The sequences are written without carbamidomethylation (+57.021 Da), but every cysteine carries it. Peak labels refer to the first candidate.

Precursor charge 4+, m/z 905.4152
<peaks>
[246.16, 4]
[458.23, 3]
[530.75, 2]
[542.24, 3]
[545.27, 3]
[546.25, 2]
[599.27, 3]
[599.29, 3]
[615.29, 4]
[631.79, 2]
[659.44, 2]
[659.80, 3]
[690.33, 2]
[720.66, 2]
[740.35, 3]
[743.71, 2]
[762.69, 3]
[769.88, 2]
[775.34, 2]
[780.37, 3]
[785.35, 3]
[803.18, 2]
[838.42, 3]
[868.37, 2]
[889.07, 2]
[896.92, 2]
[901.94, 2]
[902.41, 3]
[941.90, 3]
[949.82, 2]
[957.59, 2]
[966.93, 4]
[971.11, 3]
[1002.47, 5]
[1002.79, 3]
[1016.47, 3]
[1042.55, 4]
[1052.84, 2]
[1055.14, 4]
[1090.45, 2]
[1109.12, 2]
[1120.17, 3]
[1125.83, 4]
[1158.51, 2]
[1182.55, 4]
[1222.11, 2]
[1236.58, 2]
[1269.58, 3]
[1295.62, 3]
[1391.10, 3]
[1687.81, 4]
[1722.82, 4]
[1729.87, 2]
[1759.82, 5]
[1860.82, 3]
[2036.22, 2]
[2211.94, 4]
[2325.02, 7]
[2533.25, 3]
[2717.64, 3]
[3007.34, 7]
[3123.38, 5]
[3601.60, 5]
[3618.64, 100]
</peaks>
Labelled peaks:
y2: 246.16
y4: 458.23
y5: 545.27
y8: 838.42
y11^2: 615.29
y17^2: 902.41
y18: 1860.82
y22^3: 775.34
y25^3: 889.07
y29^3: 1002.47
y32^3: 1120.17
b10^2: 542.24
b11: 1182.55
b12: 1295.62
b14^2: 780.37
b15: 1687.81
b26^2: 1391.10
p: 3618.64
Match: FLSEHPGGEEVLLEQAGADATESFEDVGHSPDAR with a sodium ion in place of a proton (+21.982 Da) (unlocalised)
Confidence: 40%
Precursor neutral mass: 3617.632 Da

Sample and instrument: organism=Mus musculus. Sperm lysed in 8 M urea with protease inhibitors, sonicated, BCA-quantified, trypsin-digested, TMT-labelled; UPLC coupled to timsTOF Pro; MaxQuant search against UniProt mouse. Sample details: material: sperm from caudal epididymis; time: 8 weeks old; multiplexed genotypes: Tmem232 knockout and wild type. Digestion of the proteins employed trypsin. Instrument | timsTOF Pro. Fragment m/z values are singly charged equivalents where a charge could be assigned, and as recorded otherwise.